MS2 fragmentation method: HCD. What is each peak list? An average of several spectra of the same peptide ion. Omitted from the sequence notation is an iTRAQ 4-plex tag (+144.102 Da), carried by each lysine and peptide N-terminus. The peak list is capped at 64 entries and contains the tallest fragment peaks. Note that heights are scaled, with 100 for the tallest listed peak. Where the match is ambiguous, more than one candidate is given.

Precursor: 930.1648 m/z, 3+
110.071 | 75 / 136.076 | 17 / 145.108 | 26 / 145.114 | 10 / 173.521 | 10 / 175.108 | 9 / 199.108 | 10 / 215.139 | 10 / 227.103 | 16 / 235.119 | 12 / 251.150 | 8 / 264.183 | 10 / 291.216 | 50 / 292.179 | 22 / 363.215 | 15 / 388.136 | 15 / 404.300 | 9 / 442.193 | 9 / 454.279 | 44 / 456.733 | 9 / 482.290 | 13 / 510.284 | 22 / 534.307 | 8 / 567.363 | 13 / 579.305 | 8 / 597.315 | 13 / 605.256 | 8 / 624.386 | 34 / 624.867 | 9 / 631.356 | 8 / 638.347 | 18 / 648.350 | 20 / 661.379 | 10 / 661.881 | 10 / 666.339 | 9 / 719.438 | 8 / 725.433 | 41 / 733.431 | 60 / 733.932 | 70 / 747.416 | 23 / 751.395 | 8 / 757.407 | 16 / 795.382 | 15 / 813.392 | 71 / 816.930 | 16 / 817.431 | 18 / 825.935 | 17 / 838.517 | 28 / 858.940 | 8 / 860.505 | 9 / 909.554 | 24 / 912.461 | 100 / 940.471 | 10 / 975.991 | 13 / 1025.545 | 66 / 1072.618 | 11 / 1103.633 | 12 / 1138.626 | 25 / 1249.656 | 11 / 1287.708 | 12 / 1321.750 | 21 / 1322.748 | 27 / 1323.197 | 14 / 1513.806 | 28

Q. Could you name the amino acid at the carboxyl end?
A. K, that is, lysine.

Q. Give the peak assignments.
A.
mz,ion
912.461,b7
110.071,imm H
813.392,b6
1025.545,b8
291.216,y1
454.279,y2
725.433,y5
624.386,y4
838.517,y6
1513.806,y12
145.108,intact tag
1138.626,b9
909.554,y7
292.179,b1
510.284,b3
817.431,y13-H2O^2 iso1
638.347,b10^2
136.076,imm Y
825.935,y13^2
227.103,int. PE
816.930,y13-H2O^2
757.407,y12^2
795.382,b6-H2O
363.215,b2
482.290,a3
975.991,b16^2
567.363,y3
597.315,b4
235.119,int. HP
1287.708,y10
1072.618,y8
215.139,int. LT
940.471,b15^2
264.183,a1
199.108,int. PE-CO
442.193,int. PETN
666.339,b5-H2O
605.256,int. PETNY
579.305,b4-H2O
858.940,b14^2
751.395,b12^2
251.150,int. IH

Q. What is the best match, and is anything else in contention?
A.
#1 FAFSSEVIIHPETNYALTGLYK: 99%

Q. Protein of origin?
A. Aminopeptidase N (M1AAP, O96935), residues 288 to 309.

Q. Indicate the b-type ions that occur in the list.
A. b1, b2, b3, b4, b6, b7, b8, b9, b10, b12, b14, b15 and b16.